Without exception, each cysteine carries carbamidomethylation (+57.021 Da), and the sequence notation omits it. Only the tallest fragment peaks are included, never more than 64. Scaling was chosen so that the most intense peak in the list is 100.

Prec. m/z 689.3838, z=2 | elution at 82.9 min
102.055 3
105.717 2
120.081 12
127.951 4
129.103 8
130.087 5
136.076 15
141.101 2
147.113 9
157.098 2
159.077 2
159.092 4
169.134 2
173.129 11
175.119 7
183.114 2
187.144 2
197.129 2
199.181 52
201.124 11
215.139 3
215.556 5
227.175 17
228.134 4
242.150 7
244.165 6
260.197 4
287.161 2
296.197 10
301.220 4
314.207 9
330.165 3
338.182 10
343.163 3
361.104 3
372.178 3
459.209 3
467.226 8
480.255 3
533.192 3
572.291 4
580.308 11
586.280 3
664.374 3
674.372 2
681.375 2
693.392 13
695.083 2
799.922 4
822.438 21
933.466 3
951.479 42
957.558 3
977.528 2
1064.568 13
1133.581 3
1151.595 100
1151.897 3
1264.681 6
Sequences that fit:
* IISIEELIEYR 0.99
Modified residues: none; Chemical formula: C63H104N14O20; Monoisotopic mass: 1376.7551 Da; Precursor mass error: -1.5 ppm; Backbone bonds with an ion: 10 of 10; Taxon: Segatella baroniae; Neutral mass: 1376.753 Da
Explained peaks: 175.119 is y(1) | 338.182 is y(2) | 467.226 is y(3) | 580.308 is y(4) | 693.392 is y(5) | 822.438 is y(6) | 951.479 is y(7) | 1064.568 is y(8) | 1151.595 is y(9) | 1264.681 is y(10) | 227.175 is b(2) | 314.207 is b(3) | 933.466 is y(7)-H2O | 1133.581 is y(9)-H2O | 296.197 is b(3)-H2O | 199.181 is a(2) | 173.129 is int(IS-CO) | 183.114 is int(IS-H2O) | 201.124 is int(IS) | 330.165 is int(SIE) | 372.178 is int(IEE) | 459.209 is int(SIEE) | 102.055 is Imm-E | 136.076 is Imm-Y

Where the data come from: organism=Segatella baroniae B14. The sample: strain: B14; material: cells; medium: M2-B. Cleaved with trypsin. Acquired on Q Exactive HF with HCD.